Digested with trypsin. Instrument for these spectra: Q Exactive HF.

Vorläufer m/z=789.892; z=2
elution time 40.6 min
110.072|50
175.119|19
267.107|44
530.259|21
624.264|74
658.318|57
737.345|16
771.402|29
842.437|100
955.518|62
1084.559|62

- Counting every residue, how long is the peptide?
  Length: 14 residues.

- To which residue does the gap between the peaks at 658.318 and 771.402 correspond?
  Here the gap is 113.084, a match for leucine or isoleucine (L/I) with its residue mass of 113.084.

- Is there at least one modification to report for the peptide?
  No, none.

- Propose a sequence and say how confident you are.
  LDEHEIALGAPEER (99%)

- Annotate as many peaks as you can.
  110.07 is H immonium, 175.12 is y(1), 267.11 is EH internal, 530.26 is y(4), 624.26 is b(5), 658.32 is y(6), 737.35 is b(6), 771.40 is y(7), 842.44 is y(8), 955.52 is y(9), 1084.56 is y(10)

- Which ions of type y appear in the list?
  y1, y4, y6, y7, y8, y9 and y10.

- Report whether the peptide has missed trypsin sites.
  Count: 0.

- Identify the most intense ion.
  Ion y(8) is the peak at m/z 842.437: the last 8 residues (ALGAPEER), charge 1+.